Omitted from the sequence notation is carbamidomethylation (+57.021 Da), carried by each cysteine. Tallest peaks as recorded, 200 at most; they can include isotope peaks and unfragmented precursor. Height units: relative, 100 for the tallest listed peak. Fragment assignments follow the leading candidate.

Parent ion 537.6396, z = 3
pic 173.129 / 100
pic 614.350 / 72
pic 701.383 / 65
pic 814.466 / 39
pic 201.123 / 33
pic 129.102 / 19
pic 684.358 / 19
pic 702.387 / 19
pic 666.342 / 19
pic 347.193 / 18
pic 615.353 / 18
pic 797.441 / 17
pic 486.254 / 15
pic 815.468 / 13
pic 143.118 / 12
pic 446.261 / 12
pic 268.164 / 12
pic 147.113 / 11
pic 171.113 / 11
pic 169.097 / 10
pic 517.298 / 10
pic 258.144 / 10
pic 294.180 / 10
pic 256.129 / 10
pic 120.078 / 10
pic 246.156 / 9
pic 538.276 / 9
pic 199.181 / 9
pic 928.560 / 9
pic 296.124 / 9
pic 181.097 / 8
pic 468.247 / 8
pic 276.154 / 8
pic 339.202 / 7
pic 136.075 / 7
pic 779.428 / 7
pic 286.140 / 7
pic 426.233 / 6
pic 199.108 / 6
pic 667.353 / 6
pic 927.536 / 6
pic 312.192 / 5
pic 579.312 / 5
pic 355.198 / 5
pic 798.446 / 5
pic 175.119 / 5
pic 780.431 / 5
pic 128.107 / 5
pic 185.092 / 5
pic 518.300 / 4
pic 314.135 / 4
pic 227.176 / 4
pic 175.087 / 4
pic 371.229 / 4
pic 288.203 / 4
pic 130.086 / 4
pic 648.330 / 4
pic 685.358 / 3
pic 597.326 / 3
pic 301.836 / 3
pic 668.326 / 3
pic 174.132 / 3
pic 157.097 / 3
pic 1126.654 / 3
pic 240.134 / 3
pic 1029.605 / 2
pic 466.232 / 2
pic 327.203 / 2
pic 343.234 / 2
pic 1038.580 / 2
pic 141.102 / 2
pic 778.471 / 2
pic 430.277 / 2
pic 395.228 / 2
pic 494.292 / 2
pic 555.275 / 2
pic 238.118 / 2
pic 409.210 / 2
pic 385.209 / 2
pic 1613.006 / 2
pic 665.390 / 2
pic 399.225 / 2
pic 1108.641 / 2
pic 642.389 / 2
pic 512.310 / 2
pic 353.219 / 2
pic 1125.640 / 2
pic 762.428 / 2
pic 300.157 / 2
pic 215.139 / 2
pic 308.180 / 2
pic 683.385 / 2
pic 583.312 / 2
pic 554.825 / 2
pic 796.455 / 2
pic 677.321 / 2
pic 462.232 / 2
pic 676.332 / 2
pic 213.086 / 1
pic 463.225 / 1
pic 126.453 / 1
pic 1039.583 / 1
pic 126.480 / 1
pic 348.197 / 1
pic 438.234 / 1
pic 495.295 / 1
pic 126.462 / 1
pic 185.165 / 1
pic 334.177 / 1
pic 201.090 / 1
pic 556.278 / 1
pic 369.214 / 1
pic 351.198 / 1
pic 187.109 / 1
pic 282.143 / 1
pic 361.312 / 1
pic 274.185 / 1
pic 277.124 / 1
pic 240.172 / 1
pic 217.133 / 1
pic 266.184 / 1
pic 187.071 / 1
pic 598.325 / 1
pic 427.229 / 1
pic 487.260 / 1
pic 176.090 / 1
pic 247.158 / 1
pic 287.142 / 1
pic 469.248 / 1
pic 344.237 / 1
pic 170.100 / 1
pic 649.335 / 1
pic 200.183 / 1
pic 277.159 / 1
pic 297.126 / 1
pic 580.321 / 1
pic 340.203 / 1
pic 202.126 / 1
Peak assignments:
m/z 147.113: y1 +K
m/z 276.154: y2 +E
m/z 347.193: y3 +A
m/z 446.261: y4 +V
m/z 517.298: y5 +A
m/z 614.350: y6 +P
m/z 701.383: y7 +S
m/z 351.198: y7^2
m/z 814.466: y8 +I
m/z 201.123: b2 +TV
m/z 258.144: b3 +G
m/z 371.229: b4 +I
m/z 486.254: b5 +D
m/z 583.312: b6 +P
m/z 684.358: b7 +T
m/z 797.441: b8 +L
m/z 129.102: y1-H2O
m/z 130.086: y1-NH3
m/z 597.326: y6-NH3
m/z 796.455: y8-H2O
m/z 399.225: y8-NH3^2
m/z 240.134: b3-H2O
m/z 353.219: b4-H2O
m/z 468.247: b5-H2O
m/z 666.342: b7-H2O
m/z 779.428: b8-H2O
m/z 173.129: a2
m/z 343.234: a4
m/z 141.102: internal PA-CO
m/z 143.118: internal GI-CO
m/z 157.097: internal VG
m/z 169.097: internal PA
m/z 171.113: internal GI
m/z 181.097: internal PT-H2O
m/z 185.092: internal SP
m/z 199.108: internal PT
m/z 199.181: internal LI-CO
m/z 213.086: internal DP
m/z 215.139: internal TL
m/z 227.176: internal LI
m/z 238.118: internal SPA-H2O
m/z 256.129: internal SPA
m/z 268.164: internal PAV
m/z 282.143: internal VAE-H2O
m/z 286.140: internal GID
m/z 294.180: internal PTL-H2O
m/z 296.124: internal DPT-H2O
m/z 300.157: internal VAE
m/z 312.192: internal PTL
m/z 314.135: internal DPT
m/z 339.202: internal PAVA
m/z 355.198: internal SPAV
m/z 369.214: internal ISPA
m/z 385.209: internal VGID
m/z 512.310: internal PTLIS
m/z 170.100: internal PA M+1
m/z 174.132: a2 M+1
m/z 200.183: internal LI-CO M+1
m/z 202.126: b2 M+1
m/z 277.159: y2 M+1
m/z 287.142: internal GID M+1
m/z 297.126: internal DPT-H2O M+1
m/z 340.203: internal PAVA M+1
m/z 344.237: a4 M+1
m/z 348.197: y3 M+1
m/z 469.248: b5-H2O M+1
m/z 487.260: b5 M+1
m/z 518.300: y5 M+1
m/z 598.325: y6-NH3 M+1
m/z 615.353: y6 M+1
m/z 685.358: b7 M+1
m/z 702.387: y7 M+1
m/z 780.431: b8-H2O M+1
m/z 798.446: b8 M+1
m/z 815.468: y8 M+1
Suggested sequence: TVGIDPTLISPAVAEK
Confidence: near certain
Molecular formula: C72H123N17O24; Calculated mass: 1609.8927 Da; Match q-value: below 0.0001; Order not fixed by the main ion series: T1-V2

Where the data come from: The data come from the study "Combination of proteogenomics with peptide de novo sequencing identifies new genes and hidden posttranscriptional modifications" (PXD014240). Sample source (organism): Sordaria macrospora. Recorded for this sample: strain: R19027 (wild type); genotype: wild type; genome: PRJNA391581; material: mycelium; time: 7 days; medium: BMM liquid medium; method: trypsin digestion, pH 8. Enzyme: trypsin.